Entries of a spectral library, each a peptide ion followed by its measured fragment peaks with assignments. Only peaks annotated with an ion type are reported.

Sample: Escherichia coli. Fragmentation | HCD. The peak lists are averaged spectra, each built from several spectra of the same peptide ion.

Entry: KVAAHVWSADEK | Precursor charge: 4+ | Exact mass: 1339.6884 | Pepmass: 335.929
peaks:
(110.072 25) H immonium|(129.102 100) y1-H2O
(130.086 38) y1-NH3|(147.113 52) y1
(159.092 20) W immonium|(211.144 6) b2-NH3
(217.082 16) DE-CO internal|(245.077 14) DE internal
(245.642 8) b5-NH3++|(254.156 11) b5++
(258.145 46) y2-H2O|(276.155 25) y2
(280.142 8) AAH internal|(308.176 7) AHV internal
(391.183 30) y3|(431.237 9) b8-H2O++
(462.220 7) y4|(490.279 5) b5-NH3
(507.303 18) b5|(606.375 10) b6
END
Certainty: 99%

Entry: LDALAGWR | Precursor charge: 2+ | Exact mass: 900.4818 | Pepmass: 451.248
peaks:
(101.072 6) AG-CO internal|(112.087 4) R-NH3 immonium
(129.066 3) AG internal|(158.093 10) y1-NH3
(159.077 7) DA-CO internal|(159.092 20) W immonium
(175.119 46) y1|(187.072 8) DA internal
(201.124 43) a2|(216.113 4) GW-CO internal
(229.118 90) b2|(244.108 9) GW internal
(272.160 6) a3|(282.145 5) b3-H2O
(300.155 48) b3|(344.172 11) y2-NH3
(361.198 4) y2|(371.193 4) DALA internal
(401.193 10) y3-NH3|(418.220 36) y3
(472.230 11) y4-NH3|(489.257 100) y4
(602.340 48) y5|(656.352 4) y6-NH3
(673.379 94) y6|(788.406 66) y7
END
Certainty: 99%